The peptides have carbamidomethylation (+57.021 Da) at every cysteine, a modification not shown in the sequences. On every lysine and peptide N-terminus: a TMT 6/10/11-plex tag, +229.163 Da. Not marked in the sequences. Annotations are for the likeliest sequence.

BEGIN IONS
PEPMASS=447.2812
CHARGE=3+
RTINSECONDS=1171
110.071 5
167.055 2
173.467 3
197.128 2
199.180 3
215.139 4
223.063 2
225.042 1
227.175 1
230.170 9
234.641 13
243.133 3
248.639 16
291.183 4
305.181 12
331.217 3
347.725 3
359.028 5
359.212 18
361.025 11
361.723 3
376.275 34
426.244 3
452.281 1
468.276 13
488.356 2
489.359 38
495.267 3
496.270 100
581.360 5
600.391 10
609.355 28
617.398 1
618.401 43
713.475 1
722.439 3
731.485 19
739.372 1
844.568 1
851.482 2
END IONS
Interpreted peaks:
- 376.275: y1 +K
- 489.359: y2 +L
- 618.401: y3 +E
- 731.485: y4 +L
- 844.568: y5 +L
- 359.212: b1 +E
- 496.270: b2 +H
- 248.639: b2^2
- 609.355: b3 +L
- 305.181: b3^2
- 722.439: b4 +L
- 361.723: b4^2
- 851.482: b5 +E
- 426.244: b5^2
- 600.391: y3-18
- 713.475: y4-18
- 331.217: a1
- 468.276: a2
- 581.360: a3
- 199.180: int LL-28
- 215.139: int LE-28
- 227.175: int LL
- 243.133: int LE
- 110.071: H immonium
- 230.170: whole tag
Assignment: EHLLELK, 99%
Molecular formula: C56[13C]8H108N12[15N]2O16
Theoretical neutral mass: 1338.8277 Da
Intensity explained: 87%
From protein: Metalloendopeptidase-like protein (CTHT_0036690, G0S7K9)
Position in protein: 327-333
Species: Chaetomium thermophilum
Neutral mass: 1338.822 Da
Residues the ladder does not order: none

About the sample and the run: Species: Thermochaetoides thermophila. Conditions of this sample: strain: CGMCC 3.17990; material: mycelium; medium: CCM medium; time: 3 days growth; temperature: 30, 50 and 55 °C mixed in one TMT set; fraction: 1. The digestion used trypsin. The spectra come from Q Exactive Plus, and fragmentation was by HCD.